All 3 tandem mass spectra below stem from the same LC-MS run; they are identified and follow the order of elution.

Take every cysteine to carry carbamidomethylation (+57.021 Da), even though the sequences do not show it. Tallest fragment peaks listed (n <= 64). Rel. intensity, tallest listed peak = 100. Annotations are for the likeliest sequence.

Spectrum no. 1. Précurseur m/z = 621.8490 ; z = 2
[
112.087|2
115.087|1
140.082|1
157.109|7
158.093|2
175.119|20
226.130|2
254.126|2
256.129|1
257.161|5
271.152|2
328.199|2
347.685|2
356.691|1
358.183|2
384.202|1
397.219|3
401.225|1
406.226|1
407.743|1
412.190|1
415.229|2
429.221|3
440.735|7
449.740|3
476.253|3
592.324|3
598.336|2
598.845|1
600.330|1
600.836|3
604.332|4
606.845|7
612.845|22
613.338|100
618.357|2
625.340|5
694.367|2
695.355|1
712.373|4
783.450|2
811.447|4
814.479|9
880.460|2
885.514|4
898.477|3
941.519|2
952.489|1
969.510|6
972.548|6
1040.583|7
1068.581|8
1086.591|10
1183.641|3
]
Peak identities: 175.119 -> y1, 618.357 -> y6, 814.479 -> y8, 407.743 -> y8^2, 885.514 -> y9, 972.548 -> y10, 1086.591 -> y11, 271.152 -> b2, 358.183 -> b3, 429.221 -> b4, 625.340 -> b6, 712.373 -> b7, 356.691 -> b7^2, 811.447 -> b8, 406.226 -> b8^2, 898.477 -> b9, 449.740 -> b9^2, 969.510 -> b10, 1068.581 -> b11, 157.109 -> y1-H2O, 158.093 -> y1-NH3, 257.161 -> y2-NH3, 328.199 -> y3-NH3, 415.229 -> y4-NH3, 254.126 -> b2-NH3, 412.190 -> b4-NH3, 694.367 -> b7-H2O, 347.685 -> b7-H2O^2, 397.219 -> b8-H2O^2, 880.460 -> b9-H2O, 440.735 -> b9-H2O^2, 952.489 -> b10-NH3, 476.253 -> b10-H2O^2, 401.225 -> a4, 783.450 -> a8, 941.519 -> a10, 1040.583 -> a11, 612.845 -> p-H2O^2, 613.338 -> p-NH3^2, 256.129 -> internal-SAP, 112.087 -> imm R-NH3
Best match: RNSAPVSVSAVR, confident, 99%

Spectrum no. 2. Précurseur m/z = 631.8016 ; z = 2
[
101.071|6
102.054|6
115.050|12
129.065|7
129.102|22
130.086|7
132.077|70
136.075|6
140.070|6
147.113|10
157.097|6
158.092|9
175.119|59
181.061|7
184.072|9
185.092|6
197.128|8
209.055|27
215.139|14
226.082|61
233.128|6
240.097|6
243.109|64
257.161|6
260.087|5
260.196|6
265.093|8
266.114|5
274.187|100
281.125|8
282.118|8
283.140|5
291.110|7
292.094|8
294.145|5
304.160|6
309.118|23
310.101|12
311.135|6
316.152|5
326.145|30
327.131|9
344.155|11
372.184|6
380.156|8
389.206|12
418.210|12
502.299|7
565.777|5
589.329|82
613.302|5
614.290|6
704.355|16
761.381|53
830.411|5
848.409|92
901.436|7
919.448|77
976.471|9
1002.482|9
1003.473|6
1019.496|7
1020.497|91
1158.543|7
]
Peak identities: 175.119 -> y1, 274.187 -> y2, 502.299 -> y4, 589.329 -> y5, 704.355 -> y6, 761.381 -> y7, 848.409 -> y8, 919.448 -> y9, 1020.497 -> y10, 243.109 -> b2, 344.155 -> b3, 158.092 -> y1-NH3, 257.161 -> y2-NH3, 372.184 -> y3-NH3, 901.436 -> y9-H2O, 1002.482 -> y10-H2O, 1003.473 -> y10-NH3, 565.777 -> y11-H2O^2, 226.082 -> b2-NH3, 326.145 -> b3-H2O, 327.131 -> b3-NH3, 260.087 -> internal-SGD, 316.152 -> internal-DSL, 101.071 -> imm Q
Best match: NQTASGDSLDVR, confident, 99%

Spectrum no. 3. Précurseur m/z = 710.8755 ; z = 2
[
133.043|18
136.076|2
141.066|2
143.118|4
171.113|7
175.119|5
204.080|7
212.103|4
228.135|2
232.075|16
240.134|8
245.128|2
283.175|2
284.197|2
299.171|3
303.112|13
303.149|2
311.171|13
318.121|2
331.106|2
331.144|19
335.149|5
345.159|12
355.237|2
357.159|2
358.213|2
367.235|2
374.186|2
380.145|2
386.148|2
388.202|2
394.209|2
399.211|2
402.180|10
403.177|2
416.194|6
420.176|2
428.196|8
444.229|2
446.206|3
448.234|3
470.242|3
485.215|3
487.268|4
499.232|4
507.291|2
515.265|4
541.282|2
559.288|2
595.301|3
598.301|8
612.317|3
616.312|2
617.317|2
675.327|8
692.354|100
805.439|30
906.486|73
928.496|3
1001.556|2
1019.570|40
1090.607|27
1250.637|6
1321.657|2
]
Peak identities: 175.119 -> y1, 335.149 -> y2, 448.234 -> y3, 595.301 -> y4, 692.354 -> y5, 805.439 -> y6, 906.486 -> y7, 1019.570 -> y8, 1090.607 -> y9, 1250.637 -> y10, 171.113 -> b2, 331.144 -> b3, 402.180 -> b4, 515.265 -> b5, 616.312 -> b6, 318.121 -> y2-NH3, 675.327 -> y5-NH3, 1001.556 -> y8-H2O, 598.301 -> b6-H2O, 143.118 -> a2, 303.149 -> a3, 374.186 -> a4, 487.268 -> a5, 204.080 -> internal-AC-CO, 232.075 -> internal-AC, 245.128 -> internal-PF, 303.112 -> internal-ACA, 345.159 -> internal-CAL, 358.213 -> internal-LPF, 416.194 -> internal-ACAL, 446.206 -> internal-CALT, 133.043 -> imm C(cam)
Best match: VACALTLPFICR, confident, 99%

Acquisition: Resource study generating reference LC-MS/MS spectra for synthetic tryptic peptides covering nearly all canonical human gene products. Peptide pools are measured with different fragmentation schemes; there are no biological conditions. Sample conditions: run type: standard. Tandem mass spectra were obtained by HCD. The peptides are synthetic standards.